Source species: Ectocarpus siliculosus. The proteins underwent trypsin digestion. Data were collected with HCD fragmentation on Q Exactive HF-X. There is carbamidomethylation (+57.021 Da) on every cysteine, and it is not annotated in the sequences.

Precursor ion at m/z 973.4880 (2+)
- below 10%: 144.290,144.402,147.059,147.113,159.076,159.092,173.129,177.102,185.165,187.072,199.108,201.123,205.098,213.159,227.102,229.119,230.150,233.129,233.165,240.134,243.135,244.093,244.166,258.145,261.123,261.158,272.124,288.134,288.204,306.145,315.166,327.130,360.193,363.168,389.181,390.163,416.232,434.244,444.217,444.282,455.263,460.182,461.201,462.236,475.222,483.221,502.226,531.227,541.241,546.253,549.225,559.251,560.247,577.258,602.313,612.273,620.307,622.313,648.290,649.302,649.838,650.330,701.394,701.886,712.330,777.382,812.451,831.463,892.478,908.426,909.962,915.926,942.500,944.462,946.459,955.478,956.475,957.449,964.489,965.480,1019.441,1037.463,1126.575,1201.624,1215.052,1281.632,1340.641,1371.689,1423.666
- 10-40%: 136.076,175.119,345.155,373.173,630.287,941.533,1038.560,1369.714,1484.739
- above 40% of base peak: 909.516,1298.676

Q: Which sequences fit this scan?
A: GFTGVDAPYEPPLNAELR
Confidence in the match: confident, 99%

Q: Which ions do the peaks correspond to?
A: y1 at 175.119, y2 at 288.204, y8 at 909.516, y9 at 1038.560, y10 at 1201.624, y11 at 1298.676, y11^2 at 649.838, y12 at 1369.714, y13 at 1484.739, b2 at 205.098, b3 at 306.145, b4 at 363.168, b5 at 462.236, b6 at 577.258, b10 at 1037.463, b3-H2O at 288.134, b4-H2O at 345.155, b6-H2O at 559.251, b7-H2O at 630.287, b10-H2O at 1019.441, a2 at 177.102, a5 at 434.244, p-H2O^2 at 964.489, int TG at 159.076, int DA at 187.072, int EP-CO at 199.108, int EP at 227.102, int PY-CO at 233.129, int TGV-H2O at 240.134, int EL at 243.135, int TGV at 258.145, int PY at 261.123, int GVD at 272.124, int TGVD at 373.173, int APYE at 461.201, imm(Y) at 136.076